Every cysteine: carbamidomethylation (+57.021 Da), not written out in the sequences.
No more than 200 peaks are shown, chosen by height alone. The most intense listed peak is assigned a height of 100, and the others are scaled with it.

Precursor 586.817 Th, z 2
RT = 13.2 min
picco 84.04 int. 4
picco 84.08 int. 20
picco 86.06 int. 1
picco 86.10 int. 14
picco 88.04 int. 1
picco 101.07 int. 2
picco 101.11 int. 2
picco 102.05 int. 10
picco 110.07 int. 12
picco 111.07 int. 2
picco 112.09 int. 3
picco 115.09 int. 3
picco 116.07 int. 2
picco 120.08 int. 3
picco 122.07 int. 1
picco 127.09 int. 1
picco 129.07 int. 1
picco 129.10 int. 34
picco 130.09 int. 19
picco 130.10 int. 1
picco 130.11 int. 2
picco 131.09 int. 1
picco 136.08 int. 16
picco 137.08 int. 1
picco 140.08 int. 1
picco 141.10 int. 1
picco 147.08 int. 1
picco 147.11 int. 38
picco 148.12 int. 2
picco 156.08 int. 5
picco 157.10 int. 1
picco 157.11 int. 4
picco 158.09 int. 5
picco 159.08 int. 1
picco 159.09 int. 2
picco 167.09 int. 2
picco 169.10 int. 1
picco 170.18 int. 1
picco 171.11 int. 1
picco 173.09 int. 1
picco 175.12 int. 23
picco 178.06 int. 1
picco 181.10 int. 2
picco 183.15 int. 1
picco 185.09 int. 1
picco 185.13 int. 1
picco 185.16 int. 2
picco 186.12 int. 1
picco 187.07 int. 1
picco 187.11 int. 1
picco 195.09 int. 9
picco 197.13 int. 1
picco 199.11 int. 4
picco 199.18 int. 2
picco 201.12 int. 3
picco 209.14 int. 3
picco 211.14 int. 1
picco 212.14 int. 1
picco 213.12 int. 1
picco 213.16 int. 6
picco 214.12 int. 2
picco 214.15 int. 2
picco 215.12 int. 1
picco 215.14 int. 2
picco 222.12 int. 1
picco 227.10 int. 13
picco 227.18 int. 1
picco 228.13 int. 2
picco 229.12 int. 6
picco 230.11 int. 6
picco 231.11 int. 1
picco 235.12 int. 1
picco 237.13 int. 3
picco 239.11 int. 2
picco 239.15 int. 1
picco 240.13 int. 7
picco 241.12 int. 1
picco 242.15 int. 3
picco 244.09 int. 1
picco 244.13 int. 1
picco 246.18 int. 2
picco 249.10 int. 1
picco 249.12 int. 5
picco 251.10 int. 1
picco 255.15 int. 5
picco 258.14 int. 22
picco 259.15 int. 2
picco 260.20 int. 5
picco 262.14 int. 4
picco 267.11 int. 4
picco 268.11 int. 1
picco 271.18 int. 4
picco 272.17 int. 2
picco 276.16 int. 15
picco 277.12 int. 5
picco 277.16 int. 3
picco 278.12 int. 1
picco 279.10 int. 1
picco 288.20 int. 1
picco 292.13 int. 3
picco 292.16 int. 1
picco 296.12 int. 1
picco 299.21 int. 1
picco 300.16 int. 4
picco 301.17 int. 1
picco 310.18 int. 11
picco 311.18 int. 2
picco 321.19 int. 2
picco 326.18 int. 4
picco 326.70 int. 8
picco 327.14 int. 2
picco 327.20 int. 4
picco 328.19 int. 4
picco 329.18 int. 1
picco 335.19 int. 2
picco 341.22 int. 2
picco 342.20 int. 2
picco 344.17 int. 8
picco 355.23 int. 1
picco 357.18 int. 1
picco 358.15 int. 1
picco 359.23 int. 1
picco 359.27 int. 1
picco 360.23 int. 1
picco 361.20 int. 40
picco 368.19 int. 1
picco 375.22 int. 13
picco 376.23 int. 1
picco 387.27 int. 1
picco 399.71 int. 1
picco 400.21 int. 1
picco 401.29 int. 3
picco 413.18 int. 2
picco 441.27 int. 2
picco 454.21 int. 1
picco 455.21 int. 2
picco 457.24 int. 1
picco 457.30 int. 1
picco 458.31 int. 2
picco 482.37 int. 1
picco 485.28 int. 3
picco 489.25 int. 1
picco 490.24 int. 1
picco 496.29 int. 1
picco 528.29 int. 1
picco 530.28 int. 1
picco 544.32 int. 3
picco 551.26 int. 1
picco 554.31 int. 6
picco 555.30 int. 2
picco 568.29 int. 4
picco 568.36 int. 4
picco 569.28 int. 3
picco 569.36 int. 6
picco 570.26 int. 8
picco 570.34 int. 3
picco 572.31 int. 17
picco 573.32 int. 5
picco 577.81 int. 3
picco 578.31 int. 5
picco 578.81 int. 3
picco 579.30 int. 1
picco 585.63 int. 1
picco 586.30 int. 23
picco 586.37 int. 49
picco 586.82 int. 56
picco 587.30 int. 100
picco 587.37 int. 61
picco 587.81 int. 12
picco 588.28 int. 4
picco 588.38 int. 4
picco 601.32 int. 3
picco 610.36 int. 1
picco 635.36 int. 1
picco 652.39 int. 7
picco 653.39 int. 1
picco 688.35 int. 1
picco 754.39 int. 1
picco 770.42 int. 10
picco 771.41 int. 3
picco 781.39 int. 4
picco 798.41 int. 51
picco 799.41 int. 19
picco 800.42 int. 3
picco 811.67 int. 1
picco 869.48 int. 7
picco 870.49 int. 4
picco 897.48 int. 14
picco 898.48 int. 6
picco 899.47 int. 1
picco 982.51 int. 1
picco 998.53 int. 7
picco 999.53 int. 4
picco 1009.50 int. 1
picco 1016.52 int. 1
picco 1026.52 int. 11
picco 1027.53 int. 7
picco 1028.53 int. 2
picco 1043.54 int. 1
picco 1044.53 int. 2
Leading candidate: RGGLTSPEVEK
Estimated confidence: very high
Alternative assignments: n/a
Modifications: none
Molecular formula: C49H85N15O18
Calculated monoisotopic mass: 1171.6197 Da
Explained intensity: 41%
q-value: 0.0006
Stretches of unproven order: G2-T5
Peak labels: 147.11 -> y1, 276.16 -> y2, 375.22 -> y3, 601.32 -> y5, 301.17 -> y5^2+, 688.35 -> y6, 1016.52 -> y10, 485.28 -> b5, 572.31 -> b6, 335.19 -> b7^2+, 798.41 -> b8, 399.71 -> b8^2+, 897.48 -> b9, 1026.52 -> b10, 129.10 -> y1-H2O, 130.09 -> y1-NH3, 258.14 -> y2-H2O, 554.31 -> b6-H2O, 326.18 -> b7-H2O^2+, 781.39 -> b8-NH3, 1009.50 -> b10-NH3, 544.32 -> a6, 770.42 -> a8, 869.48 -> a9, 998.53 -> a10, 577.81 -> precursor-H2O^2+, 578.31 -> precursor-NH3^2+, 586.82 -> precursor^2+, 228.13 -> GGL internal, 329.18 -> GGLT internal, 84.04 -> immonium E-H2O, 84.08 -> immonium K-NH3, 86.10 -> immonium L/I, 101.11 -> immonium K, 102.05 -> immonium E, 112.09 -> immonium R-NH3, 130.11 -> y1-H2O 13C, 131.09 -> y1-NH3 13C, 148.12 -> y1 13C, 259.15 -> y2-H2O 13C, 277.16 -> y2 13C, 376.23 -> y3 13C, 573.32 -> b6 13C, 578.81 -> precursor-NH3^2+ 13C, 579.30 -> precursor-NH3^2+ 13C2, 799.41 -> b8 13C, 800.42 -> b8 13C2, 870.49 -> a9 13C, 898.48 -> b9 13C, 999.53 -> a10 13C, 1027.53 -> b10 13C, 1028.53 -> b10 13C2

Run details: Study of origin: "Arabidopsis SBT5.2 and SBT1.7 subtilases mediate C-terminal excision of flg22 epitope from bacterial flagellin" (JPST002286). Conditions of this sample: organism: Arabidopsis thaliana; strain: Columbia; material: leaf apoplastic fluid; genotype: wild type; extract: Lys-C/trypsin digest. Peptides were produced with trypsin as the protease. Mass spectrometer: Q Exactive. Fragmentation method: HCD.